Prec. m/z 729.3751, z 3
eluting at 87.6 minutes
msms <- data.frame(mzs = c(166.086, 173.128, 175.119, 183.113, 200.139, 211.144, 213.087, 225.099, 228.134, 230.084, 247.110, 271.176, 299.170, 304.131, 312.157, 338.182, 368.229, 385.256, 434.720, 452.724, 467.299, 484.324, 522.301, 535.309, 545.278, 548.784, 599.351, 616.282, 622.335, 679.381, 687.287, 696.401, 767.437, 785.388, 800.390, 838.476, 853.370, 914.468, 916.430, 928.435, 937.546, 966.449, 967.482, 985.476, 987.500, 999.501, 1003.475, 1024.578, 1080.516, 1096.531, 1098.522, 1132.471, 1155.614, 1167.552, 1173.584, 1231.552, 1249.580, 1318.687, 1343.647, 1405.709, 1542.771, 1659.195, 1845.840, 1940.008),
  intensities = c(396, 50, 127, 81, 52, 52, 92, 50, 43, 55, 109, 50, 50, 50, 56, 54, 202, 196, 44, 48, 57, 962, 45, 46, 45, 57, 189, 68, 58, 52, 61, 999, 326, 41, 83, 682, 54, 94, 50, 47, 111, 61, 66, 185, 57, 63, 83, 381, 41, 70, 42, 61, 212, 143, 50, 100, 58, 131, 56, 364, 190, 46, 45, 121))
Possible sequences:
1) VM[Oxidation]GAGIVHSYMSVAAPDVPLR, 99%
Modifications: oxidation on M2; Theoretical neutral mass: 2185.1024 Da; Explained intensity: 73%; Precursor neutral mass: 2185.103 Da; Order not fixed by the main ion series: V1-M2, A4-I6, P19-L20
Interpreted peaks: 175.12 y1, 385.26 y3, 484.32 y4, 599.35 y5, 696.40 y6, 767.44 y7, 838.48 y8, 937.55 y9, 1024.58 y10, 1155.61 y11, 1318.69 y12, 1405.71 y13, 1542.77 y14, 1940.01 y19, 247.11 b2, 304.13 b3, 545.28 b6, 434.72 b9^2, 1249.58 b12, 271.18 y2-NH3, 368.23 y3-NH3, 467.30 y4-NH3, 679.38 y6-NH3, 183.11 b2-CH4SO, 1231.55 b12-H2O, 616.28 b12-H2O^2, 785.39 b16-H2O^2, 211.14 PL internal, 213.09 PD internal, 225.10 HS internal, 299.17 GAGI internal, 312.16 PDV internal

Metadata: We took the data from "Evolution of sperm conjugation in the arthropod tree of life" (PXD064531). Recorded for this sample: organism: Cuerna striata; material: spermatostyles (pooled from several males); extract: SDS-PAGE gel slice, in-gel tryptic digest; fraction: gel slice 3. Proteolysis was carried out with trypsin. Tandem mass spectra were obtained on Orbitrap Fusion Lumos.